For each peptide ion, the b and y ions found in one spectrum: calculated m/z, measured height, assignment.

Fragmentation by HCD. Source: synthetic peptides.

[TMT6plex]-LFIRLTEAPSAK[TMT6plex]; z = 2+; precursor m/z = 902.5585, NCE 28
343.254=53 <b1>
376.276=92 <y1>
447.313=28 <y2>
490.323=27 <b2>
587.363=7 <b8^2>
601.359=7 <y9^2>
603.407=18 <b3>
631.398=100 <y4>
657.901=7 <y10^2>
702.435=92 <y5>
714.924=9 <b11^2>
731.435=13 <y11^2>
759.508=23 <b4>
831.477=13 <y6>
932.525=27 <y7>
1045.609=34 <y8>
1102.682=92 <b7>
1173.719=33 <b8>
1201.710=8 <y9>
1357.804=9 <b10>
1428.841=26 <b11>
1461.863=11 <y11>

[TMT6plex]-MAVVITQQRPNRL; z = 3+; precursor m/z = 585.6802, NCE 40
132.102=5 <y1>
288.203=3 <y2>
328.204=2 <y5^2>
361.211=14 <b1>
432.248=43 <b2>
456.262=3 <y7^2>
499.299=29 <y4>
506.786=5 <y8^2>
531.316=100 <b3>
563.328=2 <y9^2>
612.862=5 <y10^2>
628.871=5 <b9^2>
630.385=90 <b4>
662.396=3 <y11^2>
697.915=10 <y12^2>
734.419=8 <b11^2>
844.516=5 <b6>
972.575=2 <b7>
1012.565=5 <y8>

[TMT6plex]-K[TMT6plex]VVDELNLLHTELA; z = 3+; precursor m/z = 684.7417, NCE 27
203.139=10 <y2>
294.218=3 <b1^2>
343.752=7 <b2^2>
393.286=13 <b3^2>
433.229=7 <y4>
450.800=40 <b4^2>
515.321=13 <b5^2>
570.288=27 <y5>
571.863=13 <b6^2>
628.884=80 <b7^2>
683.372=3 <y6>
741.968=100 <b9^2>
810.498=20 <b10^2>

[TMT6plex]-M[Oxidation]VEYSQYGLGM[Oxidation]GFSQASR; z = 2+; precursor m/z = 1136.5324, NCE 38
175.119=100 <y1>
262.151=25 <y2>
333.188=32 <y3>
377.206=87 <b1>
461.247=48 <y4>
476.274=31 <b2>
548.279=44 <y5>
605.317=53 <b3>
695.347=25 <y6>
752.369=76 <y7>
768.380=20 <b4>
855.412=22 <b5>
956.425=8 <y9>
983.471=20 <b6>
1069.510=7 <y10>
1126.531=12 <y11>
1146.534=9 <b7>
1203.555=8 <b8>
1289.594=6 <y12>

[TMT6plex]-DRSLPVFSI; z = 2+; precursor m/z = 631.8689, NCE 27
132.102=7 <y1>
219.134=40 <y2>
345.197=10 <b1>
351.211=8 <b4^2>
366.202=16 <y3>
399.737=9 <b5^2>
449.271=27 <b6^2>
501.298=5 <b2>
522.806=92 <b7^2>
562.324=15 <y5>
566.322=100 <b8^2>
588.330=3 <b3>
675.408=4 <y6>
701.414=15 <b4>
897.536=22 <b6>
918.541=2 <y8>
1044.604=19 <b7>
1131.636=4 <b8>